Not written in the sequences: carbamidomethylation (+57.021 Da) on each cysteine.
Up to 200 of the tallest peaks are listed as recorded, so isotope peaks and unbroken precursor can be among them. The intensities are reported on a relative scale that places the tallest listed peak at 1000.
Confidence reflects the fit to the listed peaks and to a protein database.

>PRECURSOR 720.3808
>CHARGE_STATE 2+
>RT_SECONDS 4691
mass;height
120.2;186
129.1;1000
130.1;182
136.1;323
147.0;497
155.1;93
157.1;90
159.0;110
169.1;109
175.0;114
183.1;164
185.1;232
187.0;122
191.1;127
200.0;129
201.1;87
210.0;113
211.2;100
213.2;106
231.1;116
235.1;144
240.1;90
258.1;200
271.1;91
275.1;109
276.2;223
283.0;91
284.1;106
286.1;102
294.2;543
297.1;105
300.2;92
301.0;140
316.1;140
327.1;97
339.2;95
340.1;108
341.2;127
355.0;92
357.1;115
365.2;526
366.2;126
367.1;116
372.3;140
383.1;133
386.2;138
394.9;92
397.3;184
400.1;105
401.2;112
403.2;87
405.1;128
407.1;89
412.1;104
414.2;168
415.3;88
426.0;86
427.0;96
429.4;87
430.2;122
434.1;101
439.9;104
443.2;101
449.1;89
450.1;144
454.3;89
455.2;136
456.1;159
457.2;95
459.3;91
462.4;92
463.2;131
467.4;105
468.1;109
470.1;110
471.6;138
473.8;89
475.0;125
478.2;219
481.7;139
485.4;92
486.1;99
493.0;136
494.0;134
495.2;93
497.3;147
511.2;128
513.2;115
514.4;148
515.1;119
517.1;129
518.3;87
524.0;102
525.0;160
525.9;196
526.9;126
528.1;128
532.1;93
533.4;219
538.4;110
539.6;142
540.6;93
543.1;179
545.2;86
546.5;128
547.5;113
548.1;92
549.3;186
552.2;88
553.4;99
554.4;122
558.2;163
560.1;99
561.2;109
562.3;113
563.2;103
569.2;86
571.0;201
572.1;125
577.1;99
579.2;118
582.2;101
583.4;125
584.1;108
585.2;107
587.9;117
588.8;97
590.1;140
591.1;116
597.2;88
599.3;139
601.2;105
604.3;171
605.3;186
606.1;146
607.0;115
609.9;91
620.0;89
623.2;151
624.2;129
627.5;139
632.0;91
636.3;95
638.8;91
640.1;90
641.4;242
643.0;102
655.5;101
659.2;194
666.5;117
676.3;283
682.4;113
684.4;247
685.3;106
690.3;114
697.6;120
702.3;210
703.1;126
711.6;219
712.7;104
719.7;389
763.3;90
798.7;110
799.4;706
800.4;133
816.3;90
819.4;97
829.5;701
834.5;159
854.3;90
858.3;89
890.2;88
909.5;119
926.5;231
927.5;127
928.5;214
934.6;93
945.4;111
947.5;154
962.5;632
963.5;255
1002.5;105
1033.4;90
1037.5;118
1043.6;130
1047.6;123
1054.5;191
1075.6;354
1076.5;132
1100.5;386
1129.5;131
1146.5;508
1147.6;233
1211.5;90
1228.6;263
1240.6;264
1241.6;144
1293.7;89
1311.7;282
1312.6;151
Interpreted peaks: y1-H2O+ at 129.1; imm Y at 136.1; y1+ at 147.0; b2-NH3+ at 183.1; b3-NH3+ at 240.1; y2-H2O+ at 276.2; y2+ at 294.2; y3+ at 365.2; y3+ 13C at 366.2; b4+ at 386.2; y4+ at 478.2; b5-NH3+ at 497.3; y5+ at 641.4; b7+ at 684.4; b7+ 13C at 685.3; precursor-H2O++ at 711.6; b8+ at 799.4; b8+ 13C at 800.4; y8+ at 926.5; y8+ 13C at 927.5; b9-NH3+ at 945.4; b9+ at 962.5; b9+ 13C at 963.5; y9+ at 1054.5; b10+ at 1075.6; b10+ 13C at 1076.5; b11-NH3+ at 1129.5; b11+ at 1146.5; b11+ 13C at 1147.6; y11+ at 1240.6; y11+ 13C at 1241.6; b12+ at 1293.7; y12+ at 1311.7; y12+ 13C at 1312.6
Best candidate: KAGEQGLDYIAFK
Certainty: almost certain, 99%
PTMs: none | Chemical formula: C66H102N16O20 | Error: +1.0 ppm | Backbone bonds with an ion: 10 of 12 | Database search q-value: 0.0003 | From protein: Uncharacterized protein (A0A3Q7FEY7) | Position in protein: 1343-1355 | Organism: Solanum lycopersicum | Measured neutral mass: 1438.747 Da

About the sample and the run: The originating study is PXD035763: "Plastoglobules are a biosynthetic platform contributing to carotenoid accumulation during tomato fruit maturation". Origin (species): Solanum lycopersicum. Digestion enzyme: trypsin. Instrument used: Orbitrap Exploris 480. MS2 resolution: low (0.5 m/z tolerance).